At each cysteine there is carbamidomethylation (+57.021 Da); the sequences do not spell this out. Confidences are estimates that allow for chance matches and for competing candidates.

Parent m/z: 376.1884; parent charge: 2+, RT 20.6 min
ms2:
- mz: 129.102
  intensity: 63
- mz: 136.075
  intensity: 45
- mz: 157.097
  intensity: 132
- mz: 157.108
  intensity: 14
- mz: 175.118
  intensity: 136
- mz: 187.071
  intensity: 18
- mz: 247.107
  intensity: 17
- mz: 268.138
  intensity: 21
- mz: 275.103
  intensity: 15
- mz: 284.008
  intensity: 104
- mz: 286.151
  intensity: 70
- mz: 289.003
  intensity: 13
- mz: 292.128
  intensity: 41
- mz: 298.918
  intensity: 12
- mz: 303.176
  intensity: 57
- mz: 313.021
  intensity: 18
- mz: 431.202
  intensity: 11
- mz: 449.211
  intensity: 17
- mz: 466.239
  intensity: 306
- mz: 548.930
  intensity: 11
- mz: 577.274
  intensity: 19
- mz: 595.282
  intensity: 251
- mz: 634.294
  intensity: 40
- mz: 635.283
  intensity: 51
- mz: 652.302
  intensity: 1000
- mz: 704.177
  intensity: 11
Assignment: VGEYQR 0.99
Mods: none; Theoretical neutral mass: 750.3661 Da; Protein match: Ribonucleoside-diphosphate reductase subunit M2 (RRM2, P31350); Residues: 366-371; Precursor neutral mass: 750.362 Da
Fragment assignments: y1 (175.118) | y2 (303.176) | y3 (466.239) | y4 (595.282) | y5 (652.302) | b2 (157.097) | y1-H2O (157.108) | y2-NH3 (286.151) | y4-H2O (577.274) | y5-H2O (634.294) | y5-NH3 (635.283) | a2 (129.102) | int. GE (187.071) | int. YQ (292.128) | imm. Y (136.075)

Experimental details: Species sampled: Homo sapiens. Digestion: trypsin. Ion dissociation was performed by HCD.